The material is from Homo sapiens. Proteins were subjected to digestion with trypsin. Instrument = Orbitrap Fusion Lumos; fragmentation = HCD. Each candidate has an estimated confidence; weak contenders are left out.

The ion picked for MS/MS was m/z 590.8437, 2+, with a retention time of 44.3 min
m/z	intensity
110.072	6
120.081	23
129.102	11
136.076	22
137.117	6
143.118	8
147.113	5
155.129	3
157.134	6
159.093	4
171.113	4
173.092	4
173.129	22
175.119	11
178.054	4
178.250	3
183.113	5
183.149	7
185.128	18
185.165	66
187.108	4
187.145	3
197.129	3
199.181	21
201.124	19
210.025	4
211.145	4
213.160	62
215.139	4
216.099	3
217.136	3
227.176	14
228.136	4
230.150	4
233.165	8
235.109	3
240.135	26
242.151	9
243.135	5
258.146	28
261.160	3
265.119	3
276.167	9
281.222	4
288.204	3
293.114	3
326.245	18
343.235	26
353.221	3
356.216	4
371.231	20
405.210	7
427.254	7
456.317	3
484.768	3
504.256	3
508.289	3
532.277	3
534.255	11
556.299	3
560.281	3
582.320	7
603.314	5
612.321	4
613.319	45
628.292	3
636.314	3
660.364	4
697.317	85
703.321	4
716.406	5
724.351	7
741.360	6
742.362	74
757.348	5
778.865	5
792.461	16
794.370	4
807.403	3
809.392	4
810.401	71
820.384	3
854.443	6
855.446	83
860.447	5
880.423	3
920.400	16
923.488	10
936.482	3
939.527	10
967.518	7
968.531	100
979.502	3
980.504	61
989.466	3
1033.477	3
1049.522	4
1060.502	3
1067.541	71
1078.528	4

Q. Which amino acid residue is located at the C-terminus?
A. It is arginine (R).

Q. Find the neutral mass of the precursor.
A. By the relation M = (m/z − 1.00728) × 2, M is 1179.673 Da.

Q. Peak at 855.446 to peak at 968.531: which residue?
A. A gap of 113.085 fits leucine or isoleucine (L/I), residue mass 113.084.

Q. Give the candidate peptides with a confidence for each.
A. LVILEGELER(+10) [very high, 99%]

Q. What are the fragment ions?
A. 185.13 -> y1 | 427.25 -> y3 | 556.30 -> y4 | 613.32 -> y5 | 742.36 -> y6 | 855.45 -> y7 | 968.53 -> y8 | 484.77 -> y8^2+ | 213.16 -> b2 | 326.25 -> b3 | 724.35 -> y6-H2O | 185.17 -> a2 | 356.22 -> internal-ILE

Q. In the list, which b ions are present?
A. b2 and b3.

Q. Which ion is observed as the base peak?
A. The ion at m/z 968.531 is y8, corresponding to the last 8 residues (ILEGELER), charge 1+.

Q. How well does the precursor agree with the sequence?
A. m/z calculated: 590.8442. Resulting error: -0.9 ppm.

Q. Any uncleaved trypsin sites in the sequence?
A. The peptide contains none.